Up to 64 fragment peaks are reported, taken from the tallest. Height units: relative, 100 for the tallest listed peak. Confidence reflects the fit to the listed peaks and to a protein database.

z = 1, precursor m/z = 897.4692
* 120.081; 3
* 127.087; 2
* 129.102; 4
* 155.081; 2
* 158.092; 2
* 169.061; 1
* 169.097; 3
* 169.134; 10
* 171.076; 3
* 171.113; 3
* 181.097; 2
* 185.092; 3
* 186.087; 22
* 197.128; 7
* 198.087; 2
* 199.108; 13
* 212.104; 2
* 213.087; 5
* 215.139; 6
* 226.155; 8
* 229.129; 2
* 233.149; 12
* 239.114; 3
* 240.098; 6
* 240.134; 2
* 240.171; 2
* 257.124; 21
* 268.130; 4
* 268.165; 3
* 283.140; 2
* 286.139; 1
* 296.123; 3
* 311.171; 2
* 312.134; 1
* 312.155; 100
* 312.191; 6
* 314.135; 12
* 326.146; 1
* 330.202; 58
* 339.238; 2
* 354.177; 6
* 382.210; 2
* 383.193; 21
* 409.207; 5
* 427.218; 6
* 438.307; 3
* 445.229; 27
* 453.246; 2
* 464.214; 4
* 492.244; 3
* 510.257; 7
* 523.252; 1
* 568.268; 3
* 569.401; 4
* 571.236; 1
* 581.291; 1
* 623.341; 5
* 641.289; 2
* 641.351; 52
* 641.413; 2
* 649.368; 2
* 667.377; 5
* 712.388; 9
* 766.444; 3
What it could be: {"NAAPVDPTL": "99%"}
Mods: none
Formula: C39H64N10O14
Explained intensity: 84%
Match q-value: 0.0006
Species: Homo sapiens
Measured neutral mass: 896.462 Da
Fragment ions:
  233.149 y2 +TL
  330.202 y3 +P
  445.229 y4 +D
  641.351 y6 +PV
  712.388 y7 +A
  186.087 b2 +NA
  257.124 b3 +A
  354.177 b4 +P
  453.246 b5 +V
  568.268 b6 +D
  215.139 y2-H2O
  312.191 y3-H2O
  427.218 y4-H2O
  623.341 y6-H2O
  158.092 a2
  229.129 a3
  169.097 int(AP)
  169.134 int(PV-CO)
  171.113 int(PT-CO)
  181.097 int(PT-H2O)
  185.092 int(DP-CO)
  197.128 int(PV)
  199.108 int(PT)
  213.087 int(DP)
  240.134 int(AAP)
  268.165 int(APV)
  296.123 int(DPT-H2O)
  312.155 int(PVD)
  314.135 int(DPT)
  383.193 int(APVD)
  409.207 int(PVDP)
  510.257 int(PVDPT)

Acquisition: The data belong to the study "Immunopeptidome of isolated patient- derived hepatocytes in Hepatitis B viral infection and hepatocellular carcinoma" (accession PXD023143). Species sampled: Homo sapiens. The sample: extract: HLA-I bound peptides (immunoprecipitation). Proteolytic digestion was not part of the sample preparation. Spectra were acquired by HCD fragmentation; the instrument was Orbitrap Fusion Lumos.